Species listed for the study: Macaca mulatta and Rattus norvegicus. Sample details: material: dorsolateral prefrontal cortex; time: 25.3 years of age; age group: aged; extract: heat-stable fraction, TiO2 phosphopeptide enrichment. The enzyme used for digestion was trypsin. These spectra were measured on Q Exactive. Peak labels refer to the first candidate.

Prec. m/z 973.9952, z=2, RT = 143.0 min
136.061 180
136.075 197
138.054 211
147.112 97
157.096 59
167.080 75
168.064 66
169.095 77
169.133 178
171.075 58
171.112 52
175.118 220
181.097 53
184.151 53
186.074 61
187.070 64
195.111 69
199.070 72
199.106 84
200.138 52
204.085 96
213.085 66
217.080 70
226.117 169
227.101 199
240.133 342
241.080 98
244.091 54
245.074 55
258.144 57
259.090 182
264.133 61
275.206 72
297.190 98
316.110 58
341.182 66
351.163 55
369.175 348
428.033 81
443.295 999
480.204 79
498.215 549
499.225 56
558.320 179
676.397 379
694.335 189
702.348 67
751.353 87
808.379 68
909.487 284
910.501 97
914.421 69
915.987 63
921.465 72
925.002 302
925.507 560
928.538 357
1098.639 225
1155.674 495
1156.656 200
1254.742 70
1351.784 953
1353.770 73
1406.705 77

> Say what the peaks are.
y1 147.112, y2 275.206, y4 443.295, y5 558.320, y9 928.538, y11 1098.639, y12 1155.674, y13 1254.742, y14 1351.784, y14++ 676.397, b3-H3PO4 240.133, b4-H3PO4 369.175, b5-H3PO4 498.215, b7-H3PO4 694.335, b8-H3PO4 751.353, b9-H3PO4 808.379, b10-H3PO4 921.465, b15-H3PO4 1406.705, precursor-H3PO4++ 925.002, int. VG 157.096, int. PA 169.095, int. LG 171.112, int. GE 187.070, int. EP-CO 199.106, int. AK 200.138, int. DP 213.085, int. EP 227.101, int. EE-H2O 241.080, int. LGS 258.144, int. EE 259.090, int. PAK 297.190, int. GEE 316.110, precursor-H3PO4++ isotope 925.507

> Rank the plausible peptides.
S[Phospho]LGEEPVGGLGSLLDPAKK (confidence 99%)

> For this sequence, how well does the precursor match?
Against the calculated m/z of 973.9954, the error is -0.2 ppm.

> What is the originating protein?
SH3 and multiple ankyrin repeat domains protein 3 (Shank3, Q9JLU4, Rattus norvegicus), residues 1511 to 1529; the same sequence is also encoded elsewhere (other genes: 2).